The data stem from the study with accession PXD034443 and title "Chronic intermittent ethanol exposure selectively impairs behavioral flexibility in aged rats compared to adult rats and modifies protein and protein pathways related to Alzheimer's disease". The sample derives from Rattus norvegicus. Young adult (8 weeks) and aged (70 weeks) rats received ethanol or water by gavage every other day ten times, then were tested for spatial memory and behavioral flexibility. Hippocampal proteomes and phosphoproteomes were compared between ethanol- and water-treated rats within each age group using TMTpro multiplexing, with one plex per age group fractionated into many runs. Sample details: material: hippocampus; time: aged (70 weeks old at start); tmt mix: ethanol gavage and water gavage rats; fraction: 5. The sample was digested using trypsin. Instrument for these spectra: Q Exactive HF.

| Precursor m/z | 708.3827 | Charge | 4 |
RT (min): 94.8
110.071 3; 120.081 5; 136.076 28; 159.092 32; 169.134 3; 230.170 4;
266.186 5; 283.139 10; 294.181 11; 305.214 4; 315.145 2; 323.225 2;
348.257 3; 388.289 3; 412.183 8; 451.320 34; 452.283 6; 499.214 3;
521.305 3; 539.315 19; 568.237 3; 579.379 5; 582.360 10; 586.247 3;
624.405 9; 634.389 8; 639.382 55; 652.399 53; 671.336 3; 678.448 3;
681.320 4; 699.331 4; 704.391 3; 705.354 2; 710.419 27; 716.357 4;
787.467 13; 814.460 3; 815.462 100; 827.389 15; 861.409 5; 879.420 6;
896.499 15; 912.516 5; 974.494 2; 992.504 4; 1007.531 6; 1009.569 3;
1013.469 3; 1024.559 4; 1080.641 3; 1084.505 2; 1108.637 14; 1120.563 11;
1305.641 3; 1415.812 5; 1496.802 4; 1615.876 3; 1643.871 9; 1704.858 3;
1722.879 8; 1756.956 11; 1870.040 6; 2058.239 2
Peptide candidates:
  (tmtpro)-FSIYPPVPGQESSLQWAGMK(tmtpro) | firm, 99%
Precursor mass error: -0.1 ppm
Bonds covered: 13 of 19
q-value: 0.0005
Source protein: Small ribosomal subunit protein uS11m (Mrps11, A6JC26)
Organism: Rattus norvegicus
Neutral mass: 2829.502 Da
Order not shown by the fragments: P8-L14
Marked peaks: {"120.081": "imm. F", "136.076": "imm. Y", "159.092": "imm. W", "283.139": "internal PGQ", "294.181": "internal PPV", "305.214": "intact tag", "315.145": "internal QW", "412.183": "internal PGQE", "451.320": "y(1)+", "452.283": "b(1)+", "499.214": "internal PGQES", "521.305": "b(2)-H2O+", "539.315": "b(2)+", "582.360": "y(2)+", "586.247": "internal PGQESS", "624.405": "a(3)+", "634.389": "b(3)-H2O+", "639.382": "y(3)+", "652.399": "b(3)+", "710.419": "y(4)+", "787.467": "a(4)+", "815.462": "b(4)+", "896.499": "y(5)+", "912.516": "b(5)+", "1007.531": "y(6)-NH3+", "1009.569": "b(6)+", "1024.559": "y(6)+", "1080.641": "a(7)+", "1108.637": "b(7)+", "1704.858": "y(13)-H2O+", "1722.879": "y(13)+"}